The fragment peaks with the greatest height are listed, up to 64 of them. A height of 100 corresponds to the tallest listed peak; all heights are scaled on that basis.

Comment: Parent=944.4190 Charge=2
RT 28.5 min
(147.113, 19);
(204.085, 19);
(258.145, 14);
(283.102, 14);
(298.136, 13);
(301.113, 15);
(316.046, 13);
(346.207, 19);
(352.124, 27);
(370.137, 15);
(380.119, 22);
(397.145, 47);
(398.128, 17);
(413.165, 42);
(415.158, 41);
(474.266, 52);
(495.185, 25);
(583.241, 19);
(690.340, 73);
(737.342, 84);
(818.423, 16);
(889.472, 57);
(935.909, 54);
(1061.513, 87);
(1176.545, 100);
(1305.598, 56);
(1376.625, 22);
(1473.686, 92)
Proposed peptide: DANNPAEDGDAKTDQAQK - very strong, 99%
Modified residues: none | Calculated mass: 1886.8242 Da | Mass error: -0.4 ppm | Explained intensity: 88% | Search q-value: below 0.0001 | Taxon: Rattus norvegicus | Precursor neutral mass: 1886.823 Da | Residues the ladder does not order: D1-N3, G9-D10, A11-K12, T13-D14, A16-Q17
Marked peaks: {"y11+": 1176.545, "y14+": 1473.686, "y10+": 1061.513, "y14++": 737.342, "y6+": 690.340, "y8+": 889.472, "y12+": 1305.598, "precursor-NH3++": 935.909, "y4+": 474.266, "b4-H2O+": 397.145, "int. PAED": 413.165, "b4+": 415.158, "b5-NH3+": 495.185, "y13+": 1376.625, "b6+": 583.241, "y1+": 147.113, "y3+": 346.207, "b4-NH3+": 398.128, "b3+": 301.113, "b3-H2O+": 283.102, "y2-NH3+": 258.145}

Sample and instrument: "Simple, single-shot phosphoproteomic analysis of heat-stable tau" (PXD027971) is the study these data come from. Species listed for the study: Macaca mulatta and Rattus norvegicus. The sample: material: dorsolateral prefrontal cortex; time: 25.3 years of age; age group: aged; extract: heat-stable fraction, total lysate (unenriched). The peptides come from proteins digested with trypsin. Data were collected on Q Exactive.